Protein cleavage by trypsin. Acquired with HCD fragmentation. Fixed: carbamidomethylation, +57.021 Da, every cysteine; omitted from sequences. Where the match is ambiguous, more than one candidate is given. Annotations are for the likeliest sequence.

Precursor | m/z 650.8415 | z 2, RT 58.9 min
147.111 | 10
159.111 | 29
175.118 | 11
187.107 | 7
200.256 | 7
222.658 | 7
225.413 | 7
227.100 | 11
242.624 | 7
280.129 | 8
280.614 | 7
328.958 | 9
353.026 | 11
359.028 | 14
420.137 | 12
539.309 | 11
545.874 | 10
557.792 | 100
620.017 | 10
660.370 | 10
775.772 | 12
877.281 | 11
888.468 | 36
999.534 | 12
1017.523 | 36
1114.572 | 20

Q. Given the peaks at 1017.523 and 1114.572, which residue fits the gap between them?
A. The gap equals 97.049 and corresponds to proline (P), which has a residue mass of 97.053.

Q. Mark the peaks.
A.
175.118  y1 +R
660.370  y5
888.468  y7 +EV
1017.523  y8 +E
1114.572  y9 +P
557.792  y9++
187.107  b2 +SV
159.111  a2
227.100  internal PE

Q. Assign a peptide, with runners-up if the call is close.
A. SVPEEVDKIER (confident, 99%)

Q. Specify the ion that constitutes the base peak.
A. Assignment for m/z 557.792: y9++, i.e. the last 9 residues (PEEVDKIER), charge 2+.

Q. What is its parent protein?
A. Chaperone protein ClpB (clpB, Q6MIV0, Bdellovibrio bacteriovorus), residues 403 to 413.